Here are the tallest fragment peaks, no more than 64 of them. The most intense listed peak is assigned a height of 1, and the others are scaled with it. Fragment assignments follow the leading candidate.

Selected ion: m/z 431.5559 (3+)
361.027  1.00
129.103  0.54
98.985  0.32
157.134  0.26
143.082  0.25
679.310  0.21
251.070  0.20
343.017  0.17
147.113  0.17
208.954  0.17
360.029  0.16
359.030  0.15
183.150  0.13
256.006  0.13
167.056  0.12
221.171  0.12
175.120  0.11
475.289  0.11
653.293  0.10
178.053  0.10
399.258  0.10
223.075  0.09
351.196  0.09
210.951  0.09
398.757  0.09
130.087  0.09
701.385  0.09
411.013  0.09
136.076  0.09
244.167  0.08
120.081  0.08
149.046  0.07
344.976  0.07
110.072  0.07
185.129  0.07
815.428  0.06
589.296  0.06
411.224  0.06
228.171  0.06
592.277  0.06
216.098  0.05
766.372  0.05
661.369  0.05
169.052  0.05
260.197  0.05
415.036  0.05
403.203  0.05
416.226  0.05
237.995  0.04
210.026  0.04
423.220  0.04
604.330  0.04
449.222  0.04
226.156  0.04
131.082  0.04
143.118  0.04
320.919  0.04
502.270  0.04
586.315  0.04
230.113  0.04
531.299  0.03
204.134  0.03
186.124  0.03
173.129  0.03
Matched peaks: y1-H2O (129.103), y1-NH3 (130.087), y1 (147.113), a2 (223.075), b2 (251.070), y2 (260.197), y6++ (351.196), y4 (475.289), y5-H2O (586.315), b5 (592.277), y5 (604.330), y6 (701.385), y7 (815.428)
Peptide: SM[+31.9898]VKNPETNLK
Assignment confidence: 0.85
Alternative assignments: something else (0.15)
Formula: C53H93N15O20S | Theoretical neutral mass: 1291.6442 Da | Intensity explained: 23% | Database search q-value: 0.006 | Protein's organism: Ectocarpus siliculosus | Order not fixed by the main ion series: S1-M2, V3-K4, T8-N9

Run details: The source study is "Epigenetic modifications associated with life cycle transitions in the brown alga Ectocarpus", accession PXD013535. The sample comes from Ectocarpus siliculosus. Sample conditions: strain: Ec32; material: histones from isolated nuclei; extract: acid-extracted histones, SDS-PAGE gel band, protease digest. Protease: trypsin. Instrument: Q Exactive HF-X (fragmentation by HCD).